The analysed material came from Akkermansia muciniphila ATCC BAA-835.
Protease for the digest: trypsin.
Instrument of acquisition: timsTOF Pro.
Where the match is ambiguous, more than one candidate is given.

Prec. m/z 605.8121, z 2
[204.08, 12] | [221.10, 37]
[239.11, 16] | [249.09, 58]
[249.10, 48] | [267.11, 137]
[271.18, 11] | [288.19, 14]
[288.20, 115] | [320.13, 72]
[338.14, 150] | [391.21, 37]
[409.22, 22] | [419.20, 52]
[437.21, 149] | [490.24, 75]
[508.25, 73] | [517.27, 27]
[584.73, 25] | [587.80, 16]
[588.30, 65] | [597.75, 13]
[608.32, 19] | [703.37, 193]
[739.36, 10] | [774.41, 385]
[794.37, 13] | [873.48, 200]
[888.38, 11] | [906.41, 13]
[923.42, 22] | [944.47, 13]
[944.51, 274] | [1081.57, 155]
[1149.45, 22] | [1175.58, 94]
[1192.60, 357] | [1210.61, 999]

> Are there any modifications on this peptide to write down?
Modifications to report: none.

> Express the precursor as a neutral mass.
The expression (m/z − 1.00728) × 2 evaluates to 1209.610 Da.

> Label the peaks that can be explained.
* 239.11 = a2
* 249.10 = b2-18
* 267.11 = b2
* 271.18 = y2-17
* 288.20 = y2
* 320.13 = b3-18
* 338.14 = b3
* 409.22 = a4
* 419.20 = b4-18
* 437.21 = b4
* 490.24 = b5-18
* 508.25 = b5
* 517.27 = y4
* 703.37 = y6
* 774.41 = y7
* 873.48 = y8
* 923.42 = b9
* 944.51 = y9
* 1081.57 = y10
* 1210.61 = parent

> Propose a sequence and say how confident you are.
* EHAVAVSNDLR	99%

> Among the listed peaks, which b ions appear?
b2, b3, b4, b5 and b9.

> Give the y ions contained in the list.
y2, y4, y6, y7, y8, y9 and y10.

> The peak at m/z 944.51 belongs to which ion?
mz=944.51; ion=y9; description=the last 9 residues (AVAVSNDLR), charge 1+

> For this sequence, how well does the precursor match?
We calculate m/z 605.8124, so the error is -0.5 ppm.